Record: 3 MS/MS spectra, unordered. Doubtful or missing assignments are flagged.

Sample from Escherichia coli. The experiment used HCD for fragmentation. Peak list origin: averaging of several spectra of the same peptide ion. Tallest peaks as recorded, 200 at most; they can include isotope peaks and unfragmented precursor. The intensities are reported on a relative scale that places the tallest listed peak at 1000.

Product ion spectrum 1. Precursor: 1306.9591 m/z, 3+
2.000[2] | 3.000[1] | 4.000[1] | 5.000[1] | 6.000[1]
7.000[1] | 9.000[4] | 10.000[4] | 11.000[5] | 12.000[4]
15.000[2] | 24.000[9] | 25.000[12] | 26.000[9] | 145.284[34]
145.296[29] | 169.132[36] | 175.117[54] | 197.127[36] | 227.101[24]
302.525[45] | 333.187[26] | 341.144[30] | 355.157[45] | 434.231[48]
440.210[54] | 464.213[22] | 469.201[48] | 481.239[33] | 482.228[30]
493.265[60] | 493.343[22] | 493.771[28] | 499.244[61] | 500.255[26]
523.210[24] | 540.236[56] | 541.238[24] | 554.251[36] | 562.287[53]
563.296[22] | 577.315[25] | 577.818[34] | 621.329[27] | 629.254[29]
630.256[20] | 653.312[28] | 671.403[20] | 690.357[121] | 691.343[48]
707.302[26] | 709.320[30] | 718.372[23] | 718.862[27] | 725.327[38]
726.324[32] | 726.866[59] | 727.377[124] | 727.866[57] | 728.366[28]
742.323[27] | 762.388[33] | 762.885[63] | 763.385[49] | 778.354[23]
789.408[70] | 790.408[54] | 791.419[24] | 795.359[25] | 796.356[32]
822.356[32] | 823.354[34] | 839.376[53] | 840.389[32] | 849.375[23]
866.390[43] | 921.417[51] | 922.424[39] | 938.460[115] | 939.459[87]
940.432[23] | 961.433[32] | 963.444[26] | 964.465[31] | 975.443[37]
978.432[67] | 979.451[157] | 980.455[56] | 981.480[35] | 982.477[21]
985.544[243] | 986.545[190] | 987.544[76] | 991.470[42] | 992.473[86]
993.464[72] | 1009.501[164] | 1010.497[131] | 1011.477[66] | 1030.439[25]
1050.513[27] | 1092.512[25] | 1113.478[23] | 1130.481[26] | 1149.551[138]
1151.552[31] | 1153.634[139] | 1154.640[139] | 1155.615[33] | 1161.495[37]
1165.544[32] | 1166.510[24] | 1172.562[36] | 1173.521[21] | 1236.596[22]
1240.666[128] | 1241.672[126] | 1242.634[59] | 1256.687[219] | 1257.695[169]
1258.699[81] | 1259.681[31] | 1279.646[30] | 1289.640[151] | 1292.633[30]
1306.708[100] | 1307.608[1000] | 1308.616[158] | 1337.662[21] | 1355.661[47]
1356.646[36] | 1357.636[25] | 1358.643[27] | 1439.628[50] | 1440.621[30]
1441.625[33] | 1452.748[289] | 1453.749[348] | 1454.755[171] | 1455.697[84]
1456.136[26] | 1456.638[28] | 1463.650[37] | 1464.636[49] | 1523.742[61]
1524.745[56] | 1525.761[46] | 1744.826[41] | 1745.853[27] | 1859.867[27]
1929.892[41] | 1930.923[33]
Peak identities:
169.132	a2
175.117	y1
197.127	b2
227.101	int PE
333.187	y3
341.144	int NPE
434.231	y4
440.210	int PENV
481.239	b5-H2O
482.228	b5-NH3
493.265	y9²⁺
493.771	y9²⁺ 13C
499.244	b5
500.255	b5 13C
562.287	y5
563.296	y5 13C
577.315	y11²⁺
577.818	y11²⁺ 13C
690.357	y6
707.302	b7-H2O
718.372	y14-NH3²⁺
718.862	y14-NH3²⁺ 13C
725.327	b7
726.324	b7 13C
726.866	y14²⁺
762.388	y15²⁺
789.408	y7
790.408	y7 13C
791.419	y7 13C2
822.356	b8-NH3
823.354	b8-NH3 13C
839.376	b8
840.389	b8 13C
921.417	b9-NH3
922.424	b9-NH3 13C
938.460	b9
939.459	b9 13C
981.480	a10
982.477	a10 13C
985.544	y9
986.545	y9 13C
987.544	y9 13C2
991.470	b10-H2O
992.473	b10-NH3
993.464	b10-NH3 13C
1009.501	b10
1010.497	b10 13C
1153.634	y11
1154.640	y11 13C
1240.666	y12
1241.672	y12 13C
1292.633	y25²⁺
1337.662	y13-H2O
1355.661	y13
1356.646	y13 13C
1357.636	y13 13C2
1358.643	y13 13C3
1452.748	y14
1453.749	y14 13C
1454.755	y14 13C2
1455.697	y28²⁺
1523.742	y15
1524.745	y15 13C
1525.761	y15 13C2
1859.867	b18-NH3
1929.892	y19
1930.923	y19 13C
Matches:
1) PVSTNPENVAPQTPEQ[+0.9840]N[+0.9840]AIADGYAPDSPAPVVQQTSAR (0.60)
2) PVSTNPENVAPQ[+0.9840]TPEQN[+0.9840]AIADGYAPDSPAPVVQQTSAR (0.40)
The peaks do not settle the modification site.
From protein: Outer membrane protein TolC (tolC, P02930)

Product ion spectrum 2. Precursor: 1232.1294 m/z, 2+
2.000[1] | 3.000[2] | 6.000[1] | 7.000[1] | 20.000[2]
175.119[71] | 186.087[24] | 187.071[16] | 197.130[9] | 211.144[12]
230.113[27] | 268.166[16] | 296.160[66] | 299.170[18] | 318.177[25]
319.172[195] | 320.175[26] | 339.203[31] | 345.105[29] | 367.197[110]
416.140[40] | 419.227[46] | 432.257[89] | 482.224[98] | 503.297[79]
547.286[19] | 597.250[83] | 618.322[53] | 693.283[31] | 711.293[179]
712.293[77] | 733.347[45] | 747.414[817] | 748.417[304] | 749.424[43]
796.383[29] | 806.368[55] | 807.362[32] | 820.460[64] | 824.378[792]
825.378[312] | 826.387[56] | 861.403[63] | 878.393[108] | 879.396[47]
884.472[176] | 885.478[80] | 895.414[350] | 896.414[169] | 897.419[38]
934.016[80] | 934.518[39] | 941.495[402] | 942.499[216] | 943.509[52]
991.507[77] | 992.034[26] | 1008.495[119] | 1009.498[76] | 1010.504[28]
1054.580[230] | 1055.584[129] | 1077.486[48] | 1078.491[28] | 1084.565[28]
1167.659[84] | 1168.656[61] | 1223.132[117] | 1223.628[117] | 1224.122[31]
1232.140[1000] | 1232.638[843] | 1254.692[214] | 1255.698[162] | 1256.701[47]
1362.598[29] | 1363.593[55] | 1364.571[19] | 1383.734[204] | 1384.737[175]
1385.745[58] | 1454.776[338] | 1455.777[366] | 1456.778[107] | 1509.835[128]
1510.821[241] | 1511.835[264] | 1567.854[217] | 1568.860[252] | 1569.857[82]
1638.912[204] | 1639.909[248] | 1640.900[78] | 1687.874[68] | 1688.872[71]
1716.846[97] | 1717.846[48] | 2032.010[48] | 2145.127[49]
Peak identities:
175.119	y1
187.071	int AD
268.166	a3
296.160	b3
319.172	y3
320.175	y3 13C
339.203	a4
367.197	b4
419.227	int FAIS
432.257	y4
482.224	b5
503.297	y5
597.250	b6
747.414	y7
748.417	y7 13C
749.424	y7 13C2
878.393	b9-H2O
879.396	b9-H2O 13C
884.472	y8
885.478	y8 13C
934.016	y18²⁺
934.518	y18²⁺ 13C
941.495	y9
942.499	y9 13C
943.509	y9 13C2
1054.580	y10
1055.584	y10 13C
1084.565	y21²⁺
1167.659	y11
1168.656	y11 13C
1223.132	precursor-H2O²⁺
1223.628	precursor-H2O²⁺ 13C
1224.122	precursor-H2O²⁺ 13C2
1232.140	precursor²⁺
1232.638	precursor²⁺ 13C
1254.692	y12
1255.698	y12 13C
1256.701	y12 13C2
1383.734	y13
1384.737	y13 13C
1385.745	y13 13C2
1454.776	y14
1455.777	y14 13C
1456.778	y14 13C2
1567.854	y15
1568.860	y15 13C
1569.857	y15 13C2
1638.912	y16
1639.909	y16 13C
1640.900	y16 13C2
1716.846	b17
1717.846	b17 13C
2032.010	b20
Matches:
1) Q[-17.0265]ALADDN[+0.9840]LALAESLLGHPFAISGR (0.99)
From protein: Bifunctional riboflavin kinase/FMN adenylyltransferase (ribF, P0AG40)

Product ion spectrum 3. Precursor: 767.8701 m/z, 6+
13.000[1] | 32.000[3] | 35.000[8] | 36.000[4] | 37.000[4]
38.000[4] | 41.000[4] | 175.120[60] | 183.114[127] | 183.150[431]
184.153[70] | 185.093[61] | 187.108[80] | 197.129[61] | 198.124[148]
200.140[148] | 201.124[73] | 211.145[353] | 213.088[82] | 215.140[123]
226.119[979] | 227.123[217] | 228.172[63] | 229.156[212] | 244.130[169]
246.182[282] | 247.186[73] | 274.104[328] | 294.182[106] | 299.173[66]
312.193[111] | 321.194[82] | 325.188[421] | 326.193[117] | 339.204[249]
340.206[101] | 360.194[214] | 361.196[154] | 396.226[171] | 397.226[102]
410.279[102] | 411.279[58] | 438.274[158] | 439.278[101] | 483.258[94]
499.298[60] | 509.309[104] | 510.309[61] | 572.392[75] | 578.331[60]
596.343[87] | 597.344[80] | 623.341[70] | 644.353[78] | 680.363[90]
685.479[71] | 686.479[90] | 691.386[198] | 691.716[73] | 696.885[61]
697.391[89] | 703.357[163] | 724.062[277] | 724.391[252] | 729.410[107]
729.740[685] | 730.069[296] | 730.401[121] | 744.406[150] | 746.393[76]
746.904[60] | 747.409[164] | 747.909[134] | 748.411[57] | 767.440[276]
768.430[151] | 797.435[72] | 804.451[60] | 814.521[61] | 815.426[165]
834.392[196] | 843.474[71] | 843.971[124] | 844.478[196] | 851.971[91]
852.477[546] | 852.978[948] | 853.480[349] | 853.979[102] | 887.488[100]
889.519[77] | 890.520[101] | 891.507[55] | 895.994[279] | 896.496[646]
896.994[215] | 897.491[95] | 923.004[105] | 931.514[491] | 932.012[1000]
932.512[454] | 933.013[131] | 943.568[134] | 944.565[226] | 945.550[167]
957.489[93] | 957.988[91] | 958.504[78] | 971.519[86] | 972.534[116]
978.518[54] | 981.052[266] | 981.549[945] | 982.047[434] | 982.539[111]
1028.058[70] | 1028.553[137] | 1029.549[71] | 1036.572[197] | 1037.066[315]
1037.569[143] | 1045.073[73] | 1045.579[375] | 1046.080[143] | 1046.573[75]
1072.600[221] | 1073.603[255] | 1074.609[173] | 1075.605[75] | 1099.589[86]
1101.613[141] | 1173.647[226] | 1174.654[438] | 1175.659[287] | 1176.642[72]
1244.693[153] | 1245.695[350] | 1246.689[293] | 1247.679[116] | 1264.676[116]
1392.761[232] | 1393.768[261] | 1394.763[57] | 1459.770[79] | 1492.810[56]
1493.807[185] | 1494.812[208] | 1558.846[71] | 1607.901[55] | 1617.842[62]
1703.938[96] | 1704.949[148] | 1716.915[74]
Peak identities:
175.120	y1
499.298	y5
703.357	b6
744.406	y8
797.435	y9-H2O
815.426	y9
834.392	b7
896.496	y10-H2O
897.491	y10-H2O 13C
971.519	y11
1028.553	y12
1029.549	y12 13C
1099.589	y13
Matches:
1) QRGDFVMFEGAQGTLLDIDHGTYPYVTSSN[+0.9840]TTAGGVATGSGLGPR (0.60)
2) none of these (0.40)